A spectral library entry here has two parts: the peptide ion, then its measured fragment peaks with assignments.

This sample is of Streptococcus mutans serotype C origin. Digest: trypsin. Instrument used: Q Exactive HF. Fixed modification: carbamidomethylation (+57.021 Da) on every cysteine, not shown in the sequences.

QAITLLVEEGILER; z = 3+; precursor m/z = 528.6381
110.071: 116
120.081: 594
129.102: 355
130.086: 101
136.075: 292
143.118: 64
147.112: 87
169.133: 63
175.118: 416 y1
185.165: 77
199.180: 78
201.123: 100 internal VE-CO
215.139: 70 internal IT
217.248: 363
229.117: 91 internal VE
234.124: 74
303.671: 319
304.162: 102 y2
313.188: 100 b3
379.197: 104
396.223: 110 b4-H2O
397.208: 67 b4-NH3
414.232: 94 b4
417.247: 490 y3
492.282: 72
509.308: 304 b5-H2O
587.350: 1000 y5
618.326: 65
622.391: 104 b6-H2O
640.404: 96 b6
698.375: 61
716.394: 617 y6
721.456: 76 b7-H2O
745.369: 76
769.422: 86
827.416: 91
845.438: 623 y7
846.430: 231
944.498: 200 y8
1043.317: 69
Reliability: 99%

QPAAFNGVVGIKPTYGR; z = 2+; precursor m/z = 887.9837
129.102: 76
180.113: 52
208.108: 182 b2-H2O
252.135: 206
280.128: 80 b3-NH3
297.159: 65 b3
303.648: 180
303.691: 283
323.170: 244
350.182: 58 b4-H2O
351.166: 365 b4-NH3
470.238: 65
498.233: 106 b5-NH3
573.827: 60 y11 2+
593.302: 575 y5
669.293: 297 b7-NH3
670.305: 62
721.395: 267 y6
722.389: 72
878.979: 1000 prec-H2O 2+
891.502: 568 y8
990.572: 574 y9
1089.626: 81 y10
1146.650: 305 y11
1260.712: 442 y12
1407.770: 236 y13
1478.786: 76 y14
1549.824: 187 y15
Reliability: 99%